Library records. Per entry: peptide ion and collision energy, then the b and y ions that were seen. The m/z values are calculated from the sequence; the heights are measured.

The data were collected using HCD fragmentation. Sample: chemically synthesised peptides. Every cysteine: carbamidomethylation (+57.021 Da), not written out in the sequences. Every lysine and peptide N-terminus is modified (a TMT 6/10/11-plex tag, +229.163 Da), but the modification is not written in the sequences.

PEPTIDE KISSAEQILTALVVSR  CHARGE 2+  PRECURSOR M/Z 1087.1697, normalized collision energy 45
1473.8271 / 15 y14
1386.7952 / 12 y13
1299.7631 / 12 y12
1202.7145 / 65 b7
1099.6833 / 35 y10
1074.6559 / 59 b6
945.6133 / 18 b5
874.5762 / 15 b4
858.5407 / 18 y8
787.5442 / 21 b3
765.4688 / 12 b10²⁺
745.4567 / 12 y7
714.9449 / 32 b9²⁺
700.5121 / 21 b2
658.4030 / 94 b8²⁺
644.4090 / 41 y6
587.4281 / 100 b1
573.3719 / 9 y5
460.2878 / 18 y4
361.2194 / 15 y3
262.1510 / 18 y2
175.1190 / 91 y1

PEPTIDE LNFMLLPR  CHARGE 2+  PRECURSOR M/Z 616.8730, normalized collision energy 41
961.5742 / 10 b6
890.4917 / 26 y7
848.4902 / 58 b5
776.4487 / 12 y6
735.4061 / 100 b4
629.3803 / 8 y5
604.3656 / 81 b3
498.3398 / 8 y4
457.2972 / 33 b2
385.2558 / 9 y3
343.2543 / 22 b1
272.1717 / 39 y2
175.1190 / 28 y1

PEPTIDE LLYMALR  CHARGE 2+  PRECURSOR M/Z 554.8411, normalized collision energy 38
934.5634 / 7 b6
821.4792 / 34 b5
766.4280 / 21 y6
750.4421 / 36 b4
653.3439 / 11 y5
619.4017 / 43 b3
490.2806 / 6 y4
456.3383 / 31 b2
359.2401 / 5 y3
343.2543 / 38 b1
288.2030 / 5 y2
175.1190 / 100 y1

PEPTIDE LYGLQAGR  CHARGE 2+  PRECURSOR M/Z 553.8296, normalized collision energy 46
875.5188 / 2 b6
804.4817 / 10 b5
764.4050 / 19 y7
676.4232 / 32 b4
601.3416 / 15 y6
563.3391 / 100 b3
544.3202 / 4 y5
506.3176 / 28 b2
431.2361 / 7 y4
343.2543 / 45 b1
303.1775 / 13 y3
232.1404 / 10 y2
216.1217 / 2 y4²⁺
175.1190 / 51 y1

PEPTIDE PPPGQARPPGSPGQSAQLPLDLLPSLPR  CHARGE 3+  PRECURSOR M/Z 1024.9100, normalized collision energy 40
1449.8055 / 8 b27²⁺
1432.8522 / 4 y13
1373.7535 / 15 y27²⁺
1344.7372 / 5 b25²⁺
1325.2272 / 6 y26²⁺
1276.7008 / 4 y25²⁺
1233.7566 / 11 y11
1184.6737 / 8 b10
1139.6107 / 25 b21²⁺
1120.6725 / 50 y10
1070.5917 / 6 y21²⁺
1025.5552 / 38 b19²⁺
977.0288 / 19 b18²⁺
920.4868 / 37 b17²⁺
910.5356 / 11 y8
856.4575 / 13 b16²⁺
820.9390 / 6 b15²⁺
795.5087 / 100 y7
777.4229 / 11 b14²⁺
713.3936 / 4 b13²⁺
706.4086 / 8 b5
682.4246 / 11 y6
636.3565 / 8 b11²⁺
569.3406 / 35 y5
467.2770 / 7 b7²⁺
385.2558 / 5 y3
327.2230 / 9 b1
272.1717 / 23 y2
175.1190 / 20 y1

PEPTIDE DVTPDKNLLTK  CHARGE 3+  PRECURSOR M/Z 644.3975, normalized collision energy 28
1228.6937 / 4 b7
817.5345 / 9 y5
793.9977 / 22 y10²⁺
778.4584 / 9 b10²⁺
757.3929 / 52 b5
744.4635 / 17 y9²⁺
727.9346 / 22 b9²⁺
703.4915 / 13 y4
693.9397 / 35 y8²⁺
671.3926 / 22 b8²⁺
614.8505 / 26 b7²⁺
590.4075 / 26 y3
587.8998 / 100 y6²⁺
557.8290 / 9 b6²⁺
545.3132 / 35 b3
477.3234 / 26 y2
444.2656 / 22 b2
376.2757 / 30 y1
345.1971 / 39 b1

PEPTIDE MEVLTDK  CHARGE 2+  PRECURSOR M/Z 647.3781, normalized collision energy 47
933.5454 / 1 y6
918.4804 / 4 b6
804.5028 / 2 y5
803.4534 / 2 b5
705.4344 / 6 y4
702.4058 / 10 b4
592.3503 / 9 y3
589.3217 / 31 b3
490.2533 / 100 b2
376.2757 / 52 y1
361.2107 / 43 b1

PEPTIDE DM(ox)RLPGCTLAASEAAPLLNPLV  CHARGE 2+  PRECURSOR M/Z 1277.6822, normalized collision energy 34
1789.8774 / 11 b15
1718.8403 / 3 b14
1431.7285 / 4 b11
1360.6914 / 3 b10
1162.6006 / 4 b20²⁺
1114.0742 / 43 b19²⁺
1057.0527 / 20 b18²⁺
1000.5107 / 45 b17²⁺
943.9688 / 23 b16²⁺
895.4423 / 100 b15²⁺
859.9238 / 48 b14²⁺
824.4052 / 33 b13²⁺
765.4869 / 16 y7
761.4177 / 8 b4
759.8839 / 7 b12²⁺
716.3679 / 9 b11²⁺
442.2660 / 15 y4
345.1971 / 26 b1
328.2231 / 45 y3
231.1703 / 12 y2

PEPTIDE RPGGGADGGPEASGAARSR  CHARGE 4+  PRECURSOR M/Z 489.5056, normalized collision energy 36
954.4955 / 3 b9
904.4595 / 1 y9
897.4740 / 1 b8
840.4525 / 1 b7
785.3718 / 5 y18²⁺
775.4169 / 4 y8
736.8455 / 2 y17²⁺
733.8629 / 1 b15²⁺
704.3798 / 7 y7
698.3444 / 4 b14²⁺
679.8240 / 3 y15²⁺
669.8336 / 2 b13²⁺
651.3133 / 3 y14²⁺
626.3176 / 9 b12²⁺
617.3478 / 6 y6
615.7947 / 17 y13²⁺
594.3011 / 4 b18³⁺
590.7991 / 51 b11²⁺
565.2905 / 4 b17³⁺
560.3263 / 2 y5
558.2812 / 61 y12²⁺
529.7705 / 8 y11²⁺
526.2778 / 5 b10²⁺
523.9170 / 3 y18³⁺
501.2598 / 16 y10²⁺
477.7514 / 100 b9²⁺
452.7334 / 6 y9²⁺
449.2406 / 10 b8²⁺
420.7299 / 63 b7²⁺
388.2121 / 35 y8²⁺
386.2713 / 2 b1
363.2164 / 3 b6²⁺
353.5161 / 1 y11³⁺
352.6935 / 8 y7²⁺
334.5089 / 8 y10³⁺
327.6979 / 2 b5²⁺
309.1775 / 4 y6²⁺
299.1871 / 1 b4²⁺
280.6668 / 2 y5²⁺
262.1510 / 3 y2
245.1482 / 1 y4²⁺
193.6393 / 3 b1²⁺
175.1190 / 7 y1

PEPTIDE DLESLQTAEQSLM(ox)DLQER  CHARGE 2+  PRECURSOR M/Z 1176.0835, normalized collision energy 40
1544.8005 / 2 b12
1431.7164 / 5 b11
1344.6844 / 9 b10
1264.5837 / 2 y10
1216.6259 / 22 b9
1087.5833 / 17 b8
1016.5461 / 20 b7
915.4985 / 43 b6
787.4399 / 35 b5
674.3558 / 62 b4
660.3311 / 14 y5
587.3238 / 71 b3
545.3042 / 100 y4
458.2812 / 36 b2
432.2201 / 9 y3
345.1971 / 90 b1
304.1616 / 7 y2
175.1190 / 39 y1

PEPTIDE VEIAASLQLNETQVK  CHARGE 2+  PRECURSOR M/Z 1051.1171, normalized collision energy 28
1188.6786 / 20 y8
1060.6200 / 40 y7
1041.6141 / 40 b8
947.5359 / 40 y6
913.5556 / 20 b7
800.4716 / 40 b6
713.4395 / 60 b5
704.4504 / 40 y4
642.4024 / 60 b4
603.4027 / 20 y3
571.3653 / 60 b3
475.3441 / 40 y2
458.2812 / 60 b2
376.2757 / 100 y1
329.2386 / 40 b1

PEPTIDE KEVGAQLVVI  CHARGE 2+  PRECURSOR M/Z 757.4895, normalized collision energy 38
1184.7404 / 2 b7
1071.6562 / 4 b6
943.5977 / 3 b5
716.4707 / 1 b2
691.9422 / 2 b9²⁺
642.4185 / 14 y6
592.8738 / 55 b7²⁺
587.4281 / 2 b1
571.3813 / 1 y5
536.3318 / 100 b6²⁺
472.3025 / 10 b5²⁺
231.1703 / 4 y2